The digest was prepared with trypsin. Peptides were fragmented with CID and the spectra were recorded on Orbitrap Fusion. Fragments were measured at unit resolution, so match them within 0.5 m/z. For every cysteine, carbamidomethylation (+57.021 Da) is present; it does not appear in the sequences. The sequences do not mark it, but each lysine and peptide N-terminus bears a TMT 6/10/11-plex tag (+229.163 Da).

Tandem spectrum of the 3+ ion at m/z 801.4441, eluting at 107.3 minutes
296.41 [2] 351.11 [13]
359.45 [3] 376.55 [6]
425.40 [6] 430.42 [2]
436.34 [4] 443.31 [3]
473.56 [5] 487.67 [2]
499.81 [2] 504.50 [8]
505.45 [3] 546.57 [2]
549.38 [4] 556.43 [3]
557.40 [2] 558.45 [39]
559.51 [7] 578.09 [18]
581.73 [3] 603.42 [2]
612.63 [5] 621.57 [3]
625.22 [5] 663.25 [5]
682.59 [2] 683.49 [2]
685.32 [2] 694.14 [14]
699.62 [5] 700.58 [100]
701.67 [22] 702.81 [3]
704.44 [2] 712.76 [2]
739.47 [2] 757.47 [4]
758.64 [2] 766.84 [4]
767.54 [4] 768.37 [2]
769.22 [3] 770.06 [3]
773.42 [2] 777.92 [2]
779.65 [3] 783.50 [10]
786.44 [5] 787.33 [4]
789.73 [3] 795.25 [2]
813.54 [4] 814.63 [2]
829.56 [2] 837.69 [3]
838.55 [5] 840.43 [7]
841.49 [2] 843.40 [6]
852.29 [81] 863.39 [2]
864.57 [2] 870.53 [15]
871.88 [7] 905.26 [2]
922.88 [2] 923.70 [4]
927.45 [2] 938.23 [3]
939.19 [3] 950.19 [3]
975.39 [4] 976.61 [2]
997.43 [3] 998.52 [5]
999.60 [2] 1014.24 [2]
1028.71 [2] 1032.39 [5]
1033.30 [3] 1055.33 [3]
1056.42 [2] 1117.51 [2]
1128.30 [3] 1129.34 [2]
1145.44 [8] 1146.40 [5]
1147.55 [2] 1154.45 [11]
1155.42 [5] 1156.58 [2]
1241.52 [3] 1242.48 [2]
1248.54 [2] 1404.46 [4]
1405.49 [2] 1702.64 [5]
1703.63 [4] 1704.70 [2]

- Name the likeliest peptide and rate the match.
  EAQPGQSQVSYQGLPVQK, high

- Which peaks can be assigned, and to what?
  700.58 [y4] | 852.29 [b14 2+] | 558.45 [b3] | 701.67 [y4 isotope] | 578.09 [b9 2+] | 870.53 [y6] | 694.14 [b11-H2O 2+ or b5-H2O] | 351.11 [y4 2+] | 1154.45 [b9] | 504.50 [y2] | 840.43 [b6] | 559.51 [b3 isotope] | 998.52 [y7] | 1155.42 [b9 isotope] | 813.54 [y5] | 766.84 [b12 2+] | 1241.52 [b10] | 505.45 [y2 isotope] | 950.19 [b16 2+] | 430.42 [b2] | 841.49 [b6 isotope] | 999.60 [y7 isotope] | 1242.48 [b10 isotope] | 814.63 [y5 isotope]

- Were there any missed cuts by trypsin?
  No, none.

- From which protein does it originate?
  Latent-transforming growth factor beta-binding protein 1 (Ltbp1, Q8CG19), residues 505 to 522.

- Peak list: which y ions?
  y2, y4, y5, y6 and y7.

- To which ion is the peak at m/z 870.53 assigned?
  m/z 870.53 represents y6, namely the last 6 residues (GLPVQK), charge 1+.